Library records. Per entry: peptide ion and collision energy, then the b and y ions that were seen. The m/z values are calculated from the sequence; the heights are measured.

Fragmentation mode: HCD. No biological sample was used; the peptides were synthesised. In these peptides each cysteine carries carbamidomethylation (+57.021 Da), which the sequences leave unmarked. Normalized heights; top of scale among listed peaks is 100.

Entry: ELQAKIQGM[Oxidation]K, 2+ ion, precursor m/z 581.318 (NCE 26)
351.170; 25 y3 | 371.193; 25 b3 | 460.255; 75 y8^2+ | 479.228; 25 y4 | 516.797; 75 y9^2+ | 592.312; 50 y5 |
720.407; 50 y6 | 791.444; 100 y7 | 919.503; 50 y8

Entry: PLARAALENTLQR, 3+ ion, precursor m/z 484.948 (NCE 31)
175.119; 22 y1 | 208.634; 1 y3^2+ | 211.144; 10 b2 | 219.645; 2 b4^2+ | 255.163; 2 b5^2+ | 282.181; 1 b3 |
290.682; 30 b6^2+ | 303.178; 24 y2 | 316.180; 1 y5^2+ | 347.224; 16 b7^2+ | 411.745; 25 b8^2+ | 416.262; 39 y3 |
438.282; 3 b4 | 468.767; 11 b9^2+ | 509.319; 2 b5 | 517.309; 34 y4 | 519.291; 3 b10^2+ | 580.357; 31 b6 |
586.331; 3 y10^2+ | 621.849; 86 y11^2+ | 631.352; 54 y5 | 678.391; 100 y12^2+ | 693.441; 27 b7 | 760.395; 19 y6 |
822.483; 19 b8 | 873.479; 3 y7 | 936.526; 8 b9 | 944.516; 1 y8 | 1015.553; 1 y9 | 1037.574; 2 b10

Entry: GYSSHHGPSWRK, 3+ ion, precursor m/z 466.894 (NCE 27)
221.092; 8 b2 | 308.124; 2 b3 | 337.193; 2 y5^2+ | 365.703; 5 y6^2+ | 434.233; 7 y7^2+ | 502.762; 9 y8^2+ |
546.278; 13 y9^2+ | 576.325; 2 y4 | 589.794; 100 y10^2+ | 669.274; 2 b6 | 673.378; 5 y5 | 730.399; 11 y6 |
867.458; 6 y7

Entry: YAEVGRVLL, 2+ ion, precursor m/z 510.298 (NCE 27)
132.102; 26 y1 | 235.108; 56 b2 | 245.186; 5 y2 | 364.150; 27 b3 | 388.208; 7 b7^2+ | 444.751; 5 b8^2+ |
463.219; 5 b4 | 557.377; 51 y5 | 656.445; 49 y6 | 775.410; 15 b7 | 785.488; 100 y7 | 856.525; 37 y8 |
888.494; 18 b8

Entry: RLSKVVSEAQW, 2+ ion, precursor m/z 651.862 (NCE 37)
205.097; 38 y1 | 270.192; 7 b2 | 292.698; 3 b5^2+ | 333.156; 15 y2 | 342.232; 4 b6^2+ | 357.224; 11 b3 |
385.748; 4 b7^2+ | 404.193; 2 y3 | 450.269; 15 b8^2+ | 485.319; 31 b4 | 485.788; 27 b9^2+ | 549.817; 17 b10^2+ |
584.388; 49 b5 | 683.456; 63 b6 | 770.488; 20 b7 | 899.531; 100 b8 | 970.568; 72 b9 | 1098.627; 40 b10

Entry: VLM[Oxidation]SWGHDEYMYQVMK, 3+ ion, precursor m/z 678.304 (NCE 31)
147.113; 56 y1 | 213.160; 56 b2 | 278.153; 56 y2 | 360.195; 8 b3 | 377.222; 13 y3 | 505.280; 9 y4 |
668.344; 33 y5 | 672.292; 36 y10^2+ | 700.802; 28 y11^2+ | 793.842; 8 y12^2+ | 799.384; 34 y6 | 837.358; 77 y13^2+ |
910.876; 100 y14^2+ | 962.447; 25 y7 | 967.418; 21 y15^2+ | 1091.490; 11 y8 | 1206.517; 27 y9 | 1400.597; 21 y11

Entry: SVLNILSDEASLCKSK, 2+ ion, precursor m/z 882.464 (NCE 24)
414.235; 67 b4 | 527.319; 67 b5 | 732.872; 67 y13^2+ | 789.414; 67 y14^2+ | 1124.525; 100 y10 | 1237.609; 100 y11

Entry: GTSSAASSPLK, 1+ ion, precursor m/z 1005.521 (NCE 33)
147.113; 14 y1 | 159.076; 2 b2 | 246.108; 4 b3 | 260.197; 10 y2 | 357.250; 100 y3 | 404.178; 8 b5 |
444.282; 49 y4 | 475.215; 6 b6 | 531.314; 35 y5 | 562.247; 4 b7 | 602.351; 22 y6 | 649.279; 5 b8 |
673.388; 10 y7 | 746.332; 1 b9 | 760.420; 7 y8 | 847.452; 10 y9 | 859.416; 3 b10 | 948.500; 2 y10

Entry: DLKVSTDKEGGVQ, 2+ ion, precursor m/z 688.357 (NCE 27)
147.076; 39 y1 | 229.118; 6 b2 | 357.213; 22 b3 | 456.282; 61 b4 | 543.314; 11 b5 | 565.788; 6 b11^2+ |
574.301; 72 y11^2+ | 615.322; 22 b12^2+ | 617.325; 11 y6 | 630.843; 44 y12^2+ | 732.352; 11 y7 | 759.388; 11 b7 |
833.400; 17 y8 | 920.432; 100 y9 | 1019.500; 61 y10 | 1229.637; 11 b12

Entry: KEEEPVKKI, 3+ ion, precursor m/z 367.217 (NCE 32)
132.102; 21 y1 | 258.145; 13 b2 | 260.197; 100 y2 | 292.710; 47 y5^2+ | 387.187; 32 b3 | 388.292; 74 y3 |
420.727; 5 b7^2+ | 484.774; 5 b8^2+ | 486.274; 5 y8^2+ | 487.360; 29 y4 | 516.230; 39 b4 | 584.413; 42 y5 |
613.283; 8 b5 | 712.351; 11 b6 | 713.456; 5 y6 | 840.446; 24 b7

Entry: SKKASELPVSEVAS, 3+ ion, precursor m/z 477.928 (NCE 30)
106.050; 60 y1 | 177.087; 47 y2 | 216.134; 6 b2 | 344.229; 3 b3 | 372.716; 10 b7^2+ | 415.266; 3 b4 |
421.243; 16 b8^2+ | 470.777; 30 b9^2+ | 502.298; 2 b5 | 514.293; 18 b10^2+ | 578.814; 100 b11^2+ | 628.348; 29 b12^2+ |
631.341; 11 b6 | 663.867; 5 b13^2+ | 688.351; 3 y7 | 744.425; 35 b7 | 940.546; 12 b9 | 1027.578; 2 b10 |
1156.621; 17 b11

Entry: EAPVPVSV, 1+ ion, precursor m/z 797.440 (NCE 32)
201.087; 7 b2 | 205.118; 11 y2 | 298.140; 18 b3 | 304.187; 3 y3 | 397.208; 7 b4 | 401.239; 100 y4 |
494.261; 3 b5 | 500.308; 2 y5 | 593.329; 2 b6 | 597.361; 12 y6

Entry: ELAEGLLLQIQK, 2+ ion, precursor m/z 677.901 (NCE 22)
147.113; 45 y1 | 243.134; 65 b2 | 275.171; 41 y2 | 314.171; 35 b3 | 388.255; 49 y3 | 443.214; 32 b4 |
456.797; 2 y8^2+ | 500.235; 11 b5 | 516.314; 92 y4 | 521.319; 14 y9^2+ | 556.837; 40 y10^2+ | 613.319; 32 b6 |
629.398; 100 y5 | 726.403; 30 b7 | 742.482; 99 y6 | 839.487; 21 b8 | 855.566; 21 y7 | 912.588; 83 y8 |
967.546; 12 b9 | 1041.630; 38 y9 | 1080.630; 10 b10 | 1112.667; 47 y10 | 1208.688; 9 b11

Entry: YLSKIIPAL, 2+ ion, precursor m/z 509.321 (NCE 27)
132.102; 37 y1 | 203.139; 6 y2 | 277.155; 32 b2 | 300.192; 89 y3 | 359.729; 1 b6^2+ | 364.187; 3 b3 |
408.255; 18 b7^2+ | 413.276; 6 y4 | 443.773; 7 b8^2+ | 492.282; 7 b4 | 605.366; 22 b5 | 654.455; 4 y6 |
718.450; 82 b6 | 741.487; 100 y7 | 815.503; 4 b7 | 854.571; 14 y8 | 886.540; 60 b8